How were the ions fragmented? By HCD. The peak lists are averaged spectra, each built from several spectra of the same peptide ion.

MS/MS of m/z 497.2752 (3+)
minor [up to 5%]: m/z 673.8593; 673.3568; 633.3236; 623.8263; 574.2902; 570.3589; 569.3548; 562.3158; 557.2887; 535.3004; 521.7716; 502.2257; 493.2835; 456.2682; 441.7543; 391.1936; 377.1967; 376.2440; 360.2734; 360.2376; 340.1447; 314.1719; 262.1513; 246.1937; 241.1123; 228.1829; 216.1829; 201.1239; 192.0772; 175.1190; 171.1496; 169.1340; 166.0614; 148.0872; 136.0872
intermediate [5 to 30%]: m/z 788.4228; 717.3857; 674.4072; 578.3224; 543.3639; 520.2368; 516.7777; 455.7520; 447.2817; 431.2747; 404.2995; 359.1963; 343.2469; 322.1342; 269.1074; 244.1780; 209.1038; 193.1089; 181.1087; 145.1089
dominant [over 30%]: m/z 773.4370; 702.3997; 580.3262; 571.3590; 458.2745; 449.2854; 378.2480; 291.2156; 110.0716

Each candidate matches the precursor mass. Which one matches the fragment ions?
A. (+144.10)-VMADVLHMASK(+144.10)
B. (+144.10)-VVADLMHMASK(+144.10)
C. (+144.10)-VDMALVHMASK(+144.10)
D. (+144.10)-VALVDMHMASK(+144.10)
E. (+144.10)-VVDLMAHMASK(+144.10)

The answer is E, (+144.10)-VVDLMAHMASK(+144.10). Matched b and y ions by option: 10 for A, 12 for B, 10 for C, 10 for D and 17 for E.

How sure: high, 99%
Fragment annotation: 110.07 [imm(H)]; 145.11 [intact tag]; 181.11 [internal-AH-CO]; 209.10 [internal-AH]; 216.18 [a1]; 241.11 [internal-HM-CO]; 244.18 [b1]; 269.11 [internal-HM]; 291.22 [y1]; 340.14 [internal-MAH]; 343.25 [b2]; 359.20 [y5^2]; 360.24 [y2-H2O]; 378.25 [y2]; 431.27 [y3-H2O]; 449.29 [y3]; 455.75 [b7^2]; 458.27 [b3]; 516.78 [y8^2]; 543.36 [a4]; 562.32 [y4-H2O]; 571.36 [b4]; 574.29 [y9^2]; 580.33 [y4]; 623.83 [y10^2]; 674.41 [a5]; 702.40 [b5]; 717.39 [y5]; 773.44 [b6]; 788.42 [y6]